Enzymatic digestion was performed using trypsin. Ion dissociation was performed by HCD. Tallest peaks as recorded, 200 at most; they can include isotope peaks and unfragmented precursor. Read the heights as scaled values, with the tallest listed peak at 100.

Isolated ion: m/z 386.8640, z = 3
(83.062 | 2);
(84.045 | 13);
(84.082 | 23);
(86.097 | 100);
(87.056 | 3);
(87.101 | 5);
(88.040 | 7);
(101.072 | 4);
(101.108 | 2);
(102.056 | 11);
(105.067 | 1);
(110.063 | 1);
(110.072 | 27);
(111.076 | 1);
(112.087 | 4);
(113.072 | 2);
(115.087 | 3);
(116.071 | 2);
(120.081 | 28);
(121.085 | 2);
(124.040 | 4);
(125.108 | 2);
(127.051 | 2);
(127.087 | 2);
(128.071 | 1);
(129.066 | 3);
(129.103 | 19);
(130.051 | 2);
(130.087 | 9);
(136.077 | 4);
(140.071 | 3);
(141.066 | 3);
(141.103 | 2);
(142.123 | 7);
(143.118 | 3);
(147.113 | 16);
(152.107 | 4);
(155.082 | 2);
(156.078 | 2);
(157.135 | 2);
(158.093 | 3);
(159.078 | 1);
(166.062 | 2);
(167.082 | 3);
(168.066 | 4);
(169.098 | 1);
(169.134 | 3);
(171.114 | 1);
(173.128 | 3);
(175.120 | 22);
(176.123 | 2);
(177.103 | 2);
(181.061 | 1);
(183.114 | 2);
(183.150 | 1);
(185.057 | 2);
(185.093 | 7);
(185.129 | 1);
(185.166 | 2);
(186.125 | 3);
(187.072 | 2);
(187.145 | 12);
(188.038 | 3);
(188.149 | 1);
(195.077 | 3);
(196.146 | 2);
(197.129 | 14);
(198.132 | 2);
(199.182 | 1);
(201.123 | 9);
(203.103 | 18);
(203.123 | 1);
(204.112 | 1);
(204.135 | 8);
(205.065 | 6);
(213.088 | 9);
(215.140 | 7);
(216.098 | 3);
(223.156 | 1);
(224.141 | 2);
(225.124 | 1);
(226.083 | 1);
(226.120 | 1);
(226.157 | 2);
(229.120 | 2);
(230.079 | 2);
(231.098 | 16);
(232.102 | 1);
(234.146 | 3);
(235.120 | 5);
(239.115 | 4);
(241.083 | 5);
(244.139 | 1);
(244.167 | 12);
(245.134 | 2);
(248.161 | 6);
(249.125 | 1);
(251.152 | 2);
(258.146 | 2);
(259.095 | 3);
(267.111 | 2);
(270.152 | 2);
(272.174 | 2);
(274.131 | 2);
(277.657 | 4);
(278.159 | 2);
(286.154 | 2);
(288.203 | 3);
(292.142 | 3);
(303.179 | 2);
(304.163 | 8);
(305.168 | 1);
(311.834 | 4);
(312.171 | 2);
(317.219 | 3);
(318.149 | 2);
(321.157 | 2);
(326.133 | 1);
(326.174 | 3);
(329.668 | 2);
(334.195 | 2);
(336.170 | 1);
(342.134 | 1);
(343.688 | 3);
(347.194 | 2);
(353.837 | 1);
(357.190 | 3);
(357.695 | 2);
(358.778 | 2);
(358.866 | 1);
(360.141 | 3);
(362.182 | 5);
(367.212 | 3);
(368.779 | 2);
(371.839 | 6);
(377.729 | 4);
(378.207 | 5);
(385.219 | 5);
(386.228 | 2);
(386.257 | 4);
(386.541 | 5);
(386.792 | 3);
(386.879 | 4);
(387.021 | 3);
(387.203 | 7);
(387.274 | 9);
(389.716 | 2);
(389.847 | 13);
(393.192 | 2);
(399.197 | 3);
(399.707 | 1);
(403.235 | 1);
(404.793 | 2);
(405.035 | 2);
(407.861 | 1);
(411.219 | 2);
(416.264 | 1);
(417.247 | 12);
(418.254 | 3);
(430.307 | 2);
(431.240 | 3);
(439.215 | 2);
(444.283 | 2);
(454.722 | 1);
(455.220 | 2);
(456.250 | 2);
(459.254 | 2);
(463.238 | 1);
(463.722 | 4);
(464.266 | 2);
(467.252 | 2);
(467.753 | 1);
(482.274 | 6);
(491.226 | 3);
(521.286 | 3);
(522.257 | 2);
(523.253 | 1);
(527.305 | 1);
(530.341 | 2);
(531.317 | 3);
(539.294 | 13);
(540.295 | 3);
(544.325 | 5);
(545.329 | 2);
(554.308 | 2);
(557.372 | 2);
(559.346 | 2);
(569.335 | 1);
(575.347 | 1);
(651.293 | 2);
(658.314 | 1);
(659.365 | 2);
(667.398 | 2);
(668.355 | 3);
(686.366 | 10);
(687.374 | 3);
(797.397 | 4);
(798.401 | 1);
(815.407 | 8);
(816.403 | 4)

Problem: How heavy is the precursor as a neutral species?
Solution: It comes to 1157.570 Da, via (m/z − 1.00728) × 3.

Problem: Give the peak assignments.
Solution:
147.113,y(1) +K
248.161,y(2) +T
385.219,y(3) +H
482.274,y(4) +P
539.294,y(5) +G
270.152,y(5)++
686.366,y(6) +F
343.688,y(6)++
815.407,y(7) +E
523.253,y(9)++ +TE
215.140,b(2) +LT
129.103,y(1)-H2O
130.087,y(1)-NH3
116.071,y(2)-NH3++
367.212,y(3)-H2O
464.266,y(4)-H2O
521.286,y(5)-H2O
668.355,y(6)-H2O
797.397,y(7)-H2O
463.722,y(8)-H2O++
197.129,b(2)-H2O
326.174,b(3)-H2O
455.220,b(4)-H2O
187.145,a(2)
127.087,internal GP-CO
155.082,internal GP
203.103,internal TE-CO
213.088,internal TE-H2O
231.098,internal TE
235.120,internal PH
239.115,internal HT
241.083,internal EE-H2O
259.095,internal EE
292.142,internal GPH
336.170,internal PHT
360.141,internal TEE
393.192,internal GPHT
84.045,imm(E-H2O)
84.082,imm(K-NH3)
86.097,imm(L/I)
101.108,imm(K)
102.056,imm(E)
110.072,imm(H)
120.081,imm(F)
87.101,imm(L/I) 13C
111.076,imm(H) 13C
121.085,imm(F) 13C
188.149,a(2) 13C
198.132,b(2)-H2O 13C
232.102,internal TE 13C
540.295,y(5) 13C
687.374,y(6) 13C
798.401,y(7)-H2O 13C
816.403,y(7) 13C

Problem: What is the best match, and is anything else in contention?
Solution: LTEEFGPHTK
Chance of being right: 0.99

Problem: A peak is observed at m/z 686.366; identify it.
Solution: m/z 686.366 is y(6): the last 6 residues (FGPHTK), charge 1+.

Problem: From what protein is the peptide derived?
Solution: Nck-associated protein 1-like (NCKAP1L, P55160), residues 190 to 199.

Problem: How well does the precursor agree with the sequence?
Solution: Calculated m/z 386.8645 implies an error of -1.3 ppm.

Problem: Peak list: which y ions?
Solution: y1, y2, y3, y4, y5, y6, y7 and y9.